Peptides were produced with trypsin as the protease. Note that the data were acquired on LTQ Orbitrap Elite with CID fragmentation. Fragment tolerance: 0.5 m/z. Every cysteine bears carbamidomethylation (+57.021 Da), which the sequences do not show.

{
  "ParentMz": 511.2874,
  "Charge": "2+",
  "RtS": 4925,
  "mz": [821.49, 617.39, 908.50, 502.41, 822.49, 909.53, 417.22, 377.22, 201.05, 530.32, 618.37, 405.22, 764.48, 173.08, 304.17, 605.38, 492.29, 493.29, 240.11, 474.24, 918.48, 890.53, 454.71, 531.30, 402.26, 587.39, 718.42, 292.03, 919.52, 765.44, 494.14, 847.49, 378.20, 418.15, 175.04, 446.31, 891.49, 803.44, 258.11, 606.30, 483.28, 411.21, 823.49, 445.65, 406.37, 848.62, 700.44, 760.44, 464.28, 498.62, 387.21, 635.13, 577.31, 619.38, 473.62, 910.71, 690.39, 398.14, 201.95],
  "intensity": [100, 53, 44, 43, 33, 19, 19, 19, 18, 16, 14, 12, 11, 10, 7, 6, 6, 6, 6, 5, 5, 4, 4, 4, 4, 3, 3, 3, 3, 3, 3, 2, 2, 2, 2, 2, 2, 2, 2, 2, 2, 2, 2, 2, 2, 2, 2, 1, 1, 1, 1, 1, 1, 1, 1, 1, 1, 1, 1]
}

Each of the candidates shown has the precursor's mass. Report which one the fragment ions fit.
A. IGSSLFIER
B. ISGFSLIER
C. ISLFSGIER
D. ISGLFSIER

Option B. Matching the b and y ions to the spectrum gives 10 for A, 17 for B, 12 for C and 13 for D.

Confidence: 99%
Assigned peaks:
- 173.08: a2
- 175.04: y1
- 201.05: b2
- 240.11: b3-H2O
- 304.17: y2
- 377.22: a4
- 402.26: y7-H2O++
- 405.22: b4
- 406.37: b4 13C
- 417.22: y3
- 418.15: y3 13C
- 454.71: y8++
- 474.24: b5-H2O
- 492.29: b5
- 502.41: p-H2O++
- 530.32: y4
- 531.30: y4 13C
- 587.39: b6-H2O
- 605.38: b6
- 606.30: b6 13C
- 617.39: y5
- 618.37: y5 13C
- 718.42: b7
- 764.48: y6
- 765.44: y6 13C
- 803.44: y7-H2O
- 821.49: y7
- 822.49: y7 13C
- 847.49: b8
- 848.62: b8 13C
- 890.53: y8-H2O
- 908.50: y8
- 909.53: y8 13C